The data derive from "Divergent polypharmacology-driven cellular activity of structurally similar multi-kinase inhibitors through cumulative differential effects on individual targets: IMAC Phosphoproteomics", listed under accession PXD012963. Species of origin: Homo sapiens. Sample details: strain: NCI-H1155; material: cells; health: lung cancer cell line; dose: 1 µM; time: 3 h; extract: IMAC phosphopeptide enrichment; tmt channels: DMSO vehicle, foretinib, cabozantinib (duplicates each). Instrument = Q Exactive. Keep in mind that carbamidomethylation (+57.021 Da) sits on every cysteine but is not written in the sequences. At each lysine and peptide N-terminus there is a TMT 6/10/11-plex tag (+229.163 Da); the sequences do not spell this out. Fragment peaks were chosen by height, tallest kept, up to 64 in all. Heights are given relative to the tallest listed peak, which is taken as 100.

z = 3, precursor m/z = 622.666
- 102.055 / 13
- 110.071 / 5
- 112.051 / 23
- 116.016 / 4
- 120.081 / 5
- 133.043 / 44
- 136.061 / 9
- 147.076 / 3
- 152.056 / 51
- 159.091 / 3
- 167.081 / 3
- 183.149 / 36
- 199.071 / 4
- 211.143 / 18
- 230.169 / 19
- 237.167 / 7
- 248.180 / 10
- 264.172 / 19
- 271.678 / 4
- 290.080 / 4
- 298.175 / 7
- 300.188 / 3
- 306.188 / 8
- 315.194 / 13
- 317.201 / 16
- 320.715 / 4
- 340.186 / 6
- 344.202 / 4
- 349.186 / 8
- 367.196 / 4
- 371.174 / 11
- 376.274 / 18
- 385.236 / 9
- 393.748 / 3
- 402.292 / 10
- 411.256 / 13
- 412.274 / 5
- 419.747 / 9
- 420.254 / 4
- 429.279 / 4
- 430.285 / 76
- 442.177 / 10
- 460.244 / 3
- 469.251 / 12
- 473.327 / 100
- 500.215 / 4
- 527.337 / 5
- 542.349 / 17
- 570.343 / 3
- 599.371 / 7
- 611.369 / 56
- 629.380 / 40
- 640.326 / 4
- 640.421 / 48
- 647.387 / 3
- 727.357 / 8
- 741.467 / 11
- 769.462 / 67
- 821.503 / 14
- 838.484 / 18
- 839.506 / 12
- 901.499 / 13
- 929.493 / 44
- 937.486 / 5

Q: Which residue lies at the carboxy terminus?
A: Lysine (K).

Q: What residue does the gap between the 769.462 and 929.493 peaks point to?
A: The interval measures 160.031 and matches cysteine (C) with carbamidomethylation, residue mass 160.031.

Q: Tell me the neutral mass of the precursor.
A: Taking the proton mass 1.00728 off the m/z and then multiplying by 3 gives 1864.976 Da.

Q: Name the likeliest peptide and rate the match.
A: SIPLECPLSS(ph)PK
Certainty: 99%

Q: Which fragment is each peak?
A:
473.327 y2
430.285 b2
769.462 b5
640.421 b4
929.493 b6
133.043 C(cam) immonium
629.380 y4-H3PO4
183.149 IP-CO internal
230.169 intact tag
211.143 IP internal
376.274 y1
542.349 y3-H3PO4
317.201 b1
901.499 a6
315.194 y4-H3PO4(2+)
102.055 E immonium
469.251 y6(2+)
371.174 CPL internal
741.467 a5
402.292 a2
727.357 y4
237.167 y2(2+)
298.175 PLS internal
340.186 PLE internal
412.274 b2-H2O
527.337 b3
937.486 y6
271.678 y3-H3PO4(2+)
640.326 y3
500.215 PLEC internal
290.080 EC internal
460.244 y6-H2O(2+)

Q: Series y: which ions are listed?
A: y1, y2, y3, y4 and y6.

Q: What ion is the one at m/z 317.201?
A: It is b1 at m/z 317.201: the first residue (S), charge 1+.

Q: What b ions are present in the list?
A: b1, b2, b3, b4, b5 and b6.